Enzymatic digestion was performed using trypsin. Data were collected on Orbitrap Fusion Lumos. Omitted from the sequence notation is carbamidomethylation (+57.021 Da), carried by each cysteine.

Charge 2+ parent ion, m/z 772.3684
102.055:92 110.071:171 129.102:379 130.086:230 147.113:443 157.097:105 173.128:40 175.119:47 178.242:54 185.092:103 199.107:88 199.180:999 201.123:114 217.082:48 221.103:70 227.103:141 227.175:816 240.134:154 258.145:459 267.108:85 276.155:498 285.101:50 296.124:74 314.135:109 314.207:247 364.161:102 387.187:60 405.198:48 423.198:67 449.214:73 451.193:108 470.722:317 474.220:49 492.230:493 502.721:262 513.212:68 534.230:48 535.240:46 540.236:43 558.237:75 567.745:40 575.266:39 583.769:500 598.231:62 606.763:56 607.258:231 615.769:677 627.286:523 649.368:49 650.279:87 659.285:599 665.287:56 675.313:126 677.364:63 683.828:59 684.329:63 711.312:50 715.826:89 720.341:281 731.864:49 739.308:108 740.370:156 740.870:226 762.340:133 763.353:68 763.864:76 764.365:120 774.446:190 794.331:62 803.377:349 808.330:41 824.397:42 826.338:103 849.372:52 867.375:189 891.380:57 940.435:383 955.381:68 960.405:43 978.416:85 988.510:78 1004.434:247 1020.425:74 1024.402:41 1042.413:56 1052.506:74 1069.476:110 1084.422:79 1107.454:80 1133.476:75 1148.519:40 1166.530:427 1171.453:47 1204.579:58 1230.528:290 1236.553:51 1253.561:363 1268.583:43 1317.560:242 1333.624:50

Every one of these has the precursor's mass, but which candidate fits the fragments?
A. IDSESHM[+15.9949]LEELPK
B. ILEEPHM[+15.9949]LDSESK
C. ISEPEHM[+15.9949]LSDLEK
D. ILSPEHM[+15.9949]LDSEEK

Candidate D. b and y ions with a match: 2 for A, 5 for B, 5 for C and 21 for D.

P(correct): 0.99
Fragment annotation: 102.055 [immonium E], 110.071 [immonium H], 129.102 [y(1)-H2O], 130.086 [y(1)-NH3], 147.113 [y(1)], 157.097 [internal-SP-CO], 173.128 [internal-LS-CO], 185.092 [internal-SP], 199.107 [internal-PE-CO], 199.180 [a(2)], 201.123 [internal-LS], 217.082 [internal-SE], 227.103 [internal-PE], 227.175 [b(2)], 258.145 [y(2)-H2O], 267.108 [internal-EH], 276.155 [y(2)], 285.101 [internal-HM[+15.9949]], 296.124 [internal-SPE-H2O], 314.135 [internal-SPE], 314.207 [b(3)], 364.161 [internal-PEH], 387.187 [y(3)-H2O], 405.198 [y(3)], 451.193 [internal-SPEH], 470.722 [y(8)-CH4SO++], 474.220 [y(4)-H2O], 492.230 [y(4)], 502.721 [y(8)++], 513.212 [internal-HM[+15.9949]LD], 558.237 [y(9)-H2O++], 583.769 [y(10)-CH4SO++], 606.763 [y(10)-H2O++], 607.258 [y(5)], 615.769 [y(10)++], 627.286 [y(11)-CH4SO++], 649.368 [a(6)], 650.279 [y(11)-H2O++], 659.285 [y(11)++], 677.364 [b(6)], 683.828 [y(12)-CH4SO++], 684.329 [y(12)-CH4SO++ isotope], 715.826 [y(12)++], 720.341 [y(6)], 739.308 [internal-PEHM[+15.9949]LD], 740.370 [parent-CH4SO++], 740.870 [parent-CH4SO++ isotope], 803.377 [y(7)-CH4SO], 824.397 [b(7)], 849.372 [y(7)-H2O], 867.375 [y(7)], 940.435 [y(8)-CH4SO], 988.510 [b(9)-CH4SO], 1004.434 [y(8)], 1052.506 [b(9)], 1069.476 [y(9)-CH4SO], 1133.476 [y(9)], 1166.530 [y(10)-CH4SO], 1204.579 [b(11)-CH4SO], 1230.528 [y(10)], 1253.561 [y(11)-CH4SO], 1268.583 [b(11)], 1317.560 [y(11)], 1333.624 [b(12)-CH4SO]